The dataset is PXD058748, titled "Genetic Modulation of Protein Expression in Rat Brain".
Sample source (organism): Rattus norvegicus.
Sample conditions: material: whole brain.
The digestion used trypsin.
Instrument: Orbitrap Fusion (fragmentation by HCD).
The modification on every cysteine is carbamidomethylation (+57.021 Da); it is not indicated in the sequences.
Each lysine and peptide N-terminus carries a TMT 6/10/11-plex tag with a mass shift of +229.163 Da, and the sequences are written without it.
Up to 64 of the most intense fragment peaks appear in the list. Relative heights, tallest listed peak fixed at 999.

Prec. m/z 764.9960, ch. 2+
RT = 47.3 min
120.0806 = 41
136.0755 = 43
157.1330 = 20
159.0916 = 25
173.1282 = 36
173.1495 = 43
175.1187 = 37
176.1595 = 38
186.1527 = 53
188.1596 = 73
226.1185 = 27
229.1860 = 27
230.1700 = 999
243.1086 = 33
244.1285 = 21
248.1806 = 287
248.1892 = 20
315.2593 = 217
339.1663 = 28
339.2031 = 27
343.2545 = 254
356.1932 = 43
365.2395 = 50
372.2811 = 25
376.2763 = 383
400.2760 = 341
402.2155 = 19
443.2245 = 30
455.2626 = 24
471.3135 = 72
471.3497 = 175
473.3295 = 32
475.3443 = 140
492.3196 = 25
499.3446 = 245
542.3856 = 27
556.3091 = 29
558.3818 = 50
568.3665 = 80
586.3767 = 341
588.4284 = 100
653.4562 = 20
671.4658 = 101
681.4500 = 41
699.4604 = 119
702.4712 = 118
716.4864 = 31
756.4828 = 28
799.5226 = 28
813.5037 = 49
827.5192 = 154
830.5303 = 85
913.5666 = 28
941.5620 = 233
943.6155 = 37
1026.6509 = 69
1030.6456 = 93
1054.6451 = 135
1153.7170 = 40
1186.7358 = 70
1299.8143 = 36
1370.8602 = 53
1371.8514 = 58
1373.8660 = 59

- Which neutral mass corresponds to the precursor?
  A neutral mass of 1527.977 Da follows from (m/z − 1.00728) × 2.

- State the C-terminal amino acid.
  Lysine, written K.

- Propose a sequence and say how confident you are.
  1) LGVSIQNLVK [0.99]

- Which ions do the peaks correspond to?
  internal GVS-18 = 226.1185; whole tag = 230.1700; internal QN = 243.1086; internal GVS = 244.1285; a1 = 315.2593; b1 = 343.2545; internal IQN = 356.1932; a2 = 372.2811; y1 = 376.2763; b2 = 400.2760; internal SIQN = 443.2245; internal QNLV = 455.2626; a3 = 471.3497; y2 = 475.3443; b3 = 499.3446; a4 = 558.3818; b4-18 = 568.3665; b4 = 586.3767; y3 = 588.4284; a5 = 671.4658; b5-18 = 681.4500; b5 = 699.4604; y4 = 702.4712; prec-17^2+ = 756.4828; a6 = 799.5226; y5-17 = 813.5037; b6 = 827.5192; y5 = 830.5303; a7 = 913.5666; b7 = 941.5620; y6 = 943.6155; a8 = 1026.6509; y7 = 1030.6456; b8 = 1054.6451; b9 = 1153.7170; y9 = 1186.7358

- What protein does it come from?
  P-type phospholipid transporter (Abca1, A0A8I5ZLK5), residues 897 to 906.

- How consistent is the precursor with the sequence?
  The m/z calculates to 764.9950, so the error is +1.3 ppm.

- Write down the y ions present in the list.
  y1, y2, y3, y4, y5, y6, y7 and y9.

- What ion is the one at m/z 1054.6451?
  m/z 1054.6451, ion b8, the first 8 residues (LGVSIQNL), charge 1+.